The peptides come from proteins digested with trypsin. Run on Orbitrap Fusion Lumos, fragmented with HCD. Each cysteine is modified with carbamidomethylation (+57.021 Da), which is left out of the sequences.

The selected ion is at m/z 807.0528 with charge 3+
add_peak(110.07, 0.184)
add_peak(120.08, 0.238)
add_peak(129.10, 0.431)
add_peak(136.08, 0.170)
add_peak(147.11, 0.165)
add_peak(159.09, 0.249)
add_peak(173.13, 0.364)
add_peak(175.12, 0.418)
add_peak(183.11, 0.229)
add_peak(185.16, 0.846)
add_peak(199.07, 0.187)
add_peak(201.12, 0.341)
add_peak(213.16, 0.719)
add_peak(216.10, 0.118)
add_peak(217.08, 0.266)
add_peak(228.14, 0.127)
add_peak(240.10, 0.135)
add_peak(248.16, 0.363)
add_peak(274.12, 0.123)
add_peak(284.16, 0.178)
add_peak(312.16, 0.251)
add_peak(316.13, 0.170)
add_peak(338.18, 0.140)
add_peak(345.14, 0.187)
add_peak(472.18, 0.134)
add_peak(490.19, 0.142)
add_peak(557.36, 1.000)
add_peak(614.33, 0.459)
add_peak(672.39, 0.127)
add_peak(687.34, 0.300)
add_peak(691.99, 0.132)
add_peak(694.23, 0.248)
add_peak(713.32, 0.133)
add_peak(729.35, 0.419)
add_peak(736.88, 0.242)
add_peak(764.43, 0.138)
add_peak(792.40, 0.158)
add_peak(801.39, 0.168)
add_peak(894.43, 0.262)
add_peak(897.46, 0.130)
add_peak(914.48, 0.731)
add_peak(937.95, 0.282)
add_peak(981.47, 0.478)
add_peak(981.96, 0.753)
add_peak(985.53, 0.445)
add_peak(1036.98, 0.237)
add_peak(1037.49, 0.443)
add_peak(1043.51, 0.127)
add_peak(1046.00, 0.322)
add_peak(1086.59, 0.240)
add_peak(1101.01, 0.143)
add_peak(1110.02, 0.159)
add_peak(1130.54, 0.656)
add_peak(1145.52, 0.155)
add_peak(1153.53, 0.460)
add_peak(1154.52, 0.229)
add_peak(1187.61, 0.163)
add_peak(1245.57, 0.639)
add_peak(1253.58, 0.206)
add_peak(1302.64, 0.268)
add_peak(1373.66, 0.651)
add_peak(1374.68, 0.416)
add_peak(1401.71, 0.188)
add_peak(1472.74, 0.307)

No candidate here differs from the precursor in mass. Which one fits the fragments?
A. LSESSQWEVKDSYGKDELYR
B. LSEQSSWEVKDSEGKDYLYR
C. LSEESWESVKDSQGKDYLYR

Option B. b and y ions with a match: 14 for A, 19 for B and 8 for C.

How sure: 0.99
Ions assigned:
  175.12 y1
  338.18 y2
  614.33 y4
  729.35 y5
  914.48 y7
  1043.51 y8
  1130.54 y9
  1245.57 y10
  1373.66 y11
  687.34 y11^2
  1472.74 y12
  736.88 y12^2
  801.39 y13^2
  894.43 y14^2
  937.95 y15^2
  981.47 y16^2
  1110.02 y18^2
  1153.53 y19^2
  201.12 b2
  897.46 y7-17
  792.40 y13-18^2
  1036.98 y17-17^2
  1101.01 y18-18^2
  183.11 b2-18
  312.16 b3-18
  173.13 a2
  199.07 int SE-18
  216.10 int QS
  217.08 int SE
  274.12 int SW
  316.13 int WE
  490.19 int SSWE
  136.08 immonium Y
  159.09 immonium W
  981.96 y16^2+i
  1037.49 y17-17^2+i
Likely interfering peptide: LVVDTTANQDPLVTK, 2+, precursor 807.44. Ions: y1 147.11, b2 213.16, y2 248.16, y5 557.36, y6 672.39, y9 985.53, y13 1401.71